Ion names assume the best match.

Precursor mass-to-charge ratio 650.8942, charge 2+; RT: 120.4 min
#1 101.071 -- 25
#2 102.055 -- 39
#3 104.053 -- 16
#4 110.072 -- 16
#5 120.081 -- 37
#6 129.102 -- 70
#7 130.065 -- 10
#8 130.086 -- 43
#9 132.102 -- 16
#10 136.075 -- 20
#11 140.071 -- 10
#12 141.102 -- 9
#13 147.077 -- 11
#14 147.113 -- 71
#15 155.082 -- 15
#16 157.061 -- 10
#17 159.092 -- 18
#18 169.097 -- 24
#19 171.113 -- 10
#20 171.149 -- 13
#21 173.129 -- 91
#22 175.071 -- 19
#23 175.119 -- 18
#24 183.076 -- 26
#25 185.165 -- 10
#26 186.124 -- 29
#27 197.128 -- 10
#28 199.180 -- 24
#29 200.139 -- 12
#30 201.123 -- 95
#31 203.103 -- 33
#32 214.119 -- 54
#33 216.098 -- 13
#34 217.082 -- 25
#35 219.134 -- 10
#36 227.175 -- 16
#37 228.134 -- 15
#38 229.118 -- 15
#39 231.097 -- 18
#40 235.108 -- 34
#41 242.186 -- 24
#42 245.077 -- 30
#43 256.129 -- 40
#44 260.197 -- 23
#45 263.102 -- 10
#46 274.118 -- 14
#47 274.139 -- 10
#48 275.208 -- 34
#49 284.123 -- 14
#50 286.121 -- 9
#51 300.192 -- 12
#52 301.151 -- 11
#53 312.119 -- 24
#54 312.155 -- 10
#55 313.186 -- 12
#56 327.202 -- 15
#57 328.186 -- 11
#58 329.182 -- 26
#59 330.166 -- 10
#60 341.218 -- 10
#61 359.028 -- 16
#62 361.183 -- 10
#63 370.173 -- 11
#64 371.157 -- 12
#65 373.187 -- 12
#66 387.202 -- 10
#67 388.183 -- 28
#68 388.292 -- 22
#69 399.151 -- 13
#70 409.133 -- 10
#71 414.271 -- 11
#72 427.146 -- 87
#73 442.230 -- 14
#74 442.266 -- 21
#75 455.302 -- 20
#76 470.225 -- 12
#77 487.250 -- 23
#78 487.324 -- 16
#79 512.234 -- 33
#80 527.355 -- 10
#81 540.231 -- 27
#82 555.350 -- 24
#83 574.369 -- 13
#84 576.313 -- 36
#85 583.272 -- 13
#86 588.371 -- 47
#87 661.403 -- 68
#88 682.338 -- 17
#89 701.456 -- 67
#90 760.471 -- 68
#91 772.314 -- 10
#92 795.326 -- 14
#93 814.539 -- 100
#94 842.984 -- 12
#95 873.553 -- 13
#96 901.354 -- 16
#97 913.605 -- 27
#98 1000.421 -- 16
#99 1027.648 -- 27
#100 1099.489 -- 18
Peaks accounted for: 147.113 is y1 +K | 260.197 is y2 +I | 487.324 is y4 +NL | 588.371 is y5 +T | 701.456 is y6 +L | 814.539 is y7 +L | 913.605 is y8 +V | 1027.648 is y9 +N | 175.071 is b2 +SS | 274.139 is b3 +V | 388.183 is b4 +N | 487.250 is b5 +V | 129.102 is y1-H2O | 130.086 is y1-NH3 | 242.186 is y2-H2O | 555.350 is y10-NH3(2+) | 157.061 is b2-H2O | 256.129 is b3-H2O | 370.173 is b4-H2O | 371.157 is b4-NH3 | 470.225 is b5-NH3 | 147.077 is a2 | 301.151 is internal-SVN | 313.186 is internal-VNV | 327.202 is internal-NVL | 329.182 is internal-LTN | 341.218 is internal-NLI | 442.266 is internal-LLTN
Candidate sequences:
- SSVNVLLTNLIK [0.99]
Modifications: none; Matched intensity: 33%; Backbone bonds with an ion: 9 of 11; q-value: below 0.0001; Stretches of unproven order: N9-L10

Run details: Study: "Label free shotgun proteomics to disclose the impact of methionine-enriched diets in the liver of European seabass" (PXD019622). Material from Dicentrarchus labrax was analysed. Experimental condition: material: liver; time: 85 days of feeding. The protease used was trypsin. Note that the instrument was Q Exactive.